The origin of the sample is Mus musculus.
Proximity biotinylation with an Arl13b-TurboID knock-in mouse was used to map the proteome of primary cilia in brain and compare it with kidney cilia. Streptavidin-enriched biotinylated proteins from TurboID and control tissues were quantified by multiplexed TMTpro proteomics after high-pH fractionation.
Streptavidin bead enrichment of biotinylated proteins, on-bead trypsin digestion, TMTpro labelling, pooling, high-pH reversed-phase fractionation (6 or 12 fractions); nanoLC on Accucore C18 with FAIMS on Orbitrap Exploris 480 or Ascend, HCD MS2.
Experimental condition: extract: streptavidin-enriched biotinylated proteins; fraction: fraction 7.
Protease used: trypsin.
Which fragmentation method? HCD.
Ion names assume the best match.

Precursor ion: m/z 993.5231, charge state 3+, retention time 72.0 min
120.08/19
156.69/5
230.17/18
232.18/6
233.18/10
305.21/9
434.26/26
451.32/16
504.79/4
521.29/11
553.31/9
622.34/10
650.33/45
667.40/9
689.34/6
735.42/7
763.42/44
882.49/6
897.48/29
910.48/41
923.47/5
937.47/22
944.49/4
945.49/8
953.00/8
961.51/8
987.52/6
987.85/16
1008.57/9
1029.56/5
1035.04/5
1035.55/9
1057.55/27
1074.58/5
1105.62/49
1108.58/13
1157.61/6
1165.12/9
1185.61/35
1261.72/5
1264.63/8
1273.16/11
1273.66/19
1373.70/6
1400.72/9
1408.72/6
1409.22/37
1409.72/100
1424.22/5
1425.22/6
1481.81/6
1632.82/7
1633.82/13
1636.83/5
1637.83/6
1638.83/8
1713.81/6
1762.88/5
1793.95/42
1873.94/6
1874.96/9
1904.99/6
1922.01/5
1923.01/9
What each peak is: 120.08 -> imm(F); 305.21 -> whole tag; 434.26 -> b1; 451.32 -> y1; 504.79 -> y6++; 521.29 -> b2; 553.31 -> y7++; 622.34 -> a3; 650.33 -> b3; 667.40 -> y3; 689.34 -> internal PSQGYR; 735.42 -> a4; 763.42 -> b4; 882.49 -> a5; 897.48 -> y13++; 910.48 -> b5; 937.47 -> b13++; 953.00 -> y14-NH3++; 961.51 -> y14++; 987.52 -> parent-H2O+++; 987.85 -> parent-NH3+++; 1008.57 -> y6; 1029.56 -> a6; 1035.04 -> y15++; 1035.55 -> y15++ 13C; 1057.55 -> b6; 1105.62 -> y7; 1108.58 -> y16++; 1157.61 -> a7; 1165.12 -> y17++; 1185.61 -> b7; 1261.72 -> y8; 1264.63 -> b19++; 1273.16 -> y19++; 1273.66 -> y19++ 13C; 1481.81 -> y10; 1793.95 -> y13; 1873.94 -> b13; 1874.96 -> b13 13C; 1904.99 -> y14-NH3; 1922.01 -> y14; 1923.01 -> y14 13C
Top candidate: (+304.21)-ESEIFFQPSQGYRPPPFSEK(+304.21), confident
Mods: a TMTpro tag on the N-terminus and a TMTpro tag on K20
Molecular formula: C126[13C]14H206N28[15N]4O39
Monoisotopic mass: 2977.5471 Da
Backbone bonds with an ion: 13 of 19
Source protein: DmX-like protein 2 (Dmxl2, Q8BPN8)
Species: Mus musculus
Observed mass: 2977.547 Da
Order taken from the database: P8-Q10, G11-Y12, P15-F17, S18-E19